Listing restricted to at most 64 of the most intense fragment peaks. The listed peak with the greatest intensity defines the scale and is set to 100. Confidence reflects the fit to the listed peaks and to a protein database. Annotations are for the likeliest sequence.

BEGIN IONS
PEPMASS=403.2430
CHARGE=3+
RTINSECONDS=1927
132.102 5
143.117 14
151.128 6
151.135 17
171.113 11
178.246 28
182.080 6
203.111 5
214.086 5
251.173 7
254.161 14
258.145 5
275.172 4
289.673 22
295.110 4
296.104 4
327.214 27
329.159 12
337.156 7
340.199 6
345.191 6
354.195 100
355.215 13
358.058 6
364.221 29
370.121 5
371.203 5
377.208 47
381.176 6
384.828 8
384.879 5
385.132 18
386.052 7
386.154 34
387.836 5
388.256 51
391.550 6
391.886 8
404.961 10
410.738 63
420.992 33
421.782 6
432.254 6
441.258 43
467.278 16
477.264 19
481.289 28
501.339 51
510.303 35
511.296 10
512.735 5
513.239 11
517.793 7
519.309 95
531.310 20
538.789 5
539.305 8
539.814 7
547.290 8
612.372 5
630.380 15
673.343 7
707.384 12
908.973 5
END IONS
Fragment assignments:
275.172 → y(2)
388.256 → y(3)
501.339 → y(4)
251.173 → y(4) 2+
630.380 → y(5)
364.221 → y(6) 2+
441.258 → y(8) 2+
519.309 → y(9) 2+
171.113 → b(2)
327.214 → b(3)
481.289 → b(5)
289.673 → b(6) 2+
707.384 → b(7)
354.195 → b(7) 2+
410.738 → b(8) 2+
467.278 → b(9) 2+
531.310 → b(10) 2+
258.145 → y(2)-NH3
612.372 → y(5)-H2O
355.215 → y(6)-H2O 2+
432.254 → y(8)-H2O 2+
510.303 → y(9)-H2O 2+
345.191 → b(7)-H2O 2+
143.117 → a(2)
254.161 → internal RP
381.176 → internal PGPE
Peptide matches:
- GLRPGPELIQK - near certain
Modifications: none; Calculated mass: 1206.7085 Da; Intensity explained: 64%; Bonds covered: 8 of 10; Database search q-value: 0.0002; Protein's organism: Homo sapiens; Neutral mass: 1206.707 Da; Order not fixed by the main ion series: G1-L2, P4-G5

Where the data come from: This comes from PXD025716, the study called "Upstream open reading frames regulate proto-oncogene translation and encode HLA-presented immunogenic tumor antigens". The origin of the sample is Homo sapiens. Recorded for this sample: material: CD34-enriched hematopoietic progenitor cells from mobilized blood; clinical group: benign (no hematological malignancy); extract: HLA class I peptides (W6/32 immunoaffinity); method: nano-LC-MS/MS, Orbitrap Fusion Lumos, CID, positive. Measurement was carried out with no protease digestion. The peptide ions were fragmented by CID.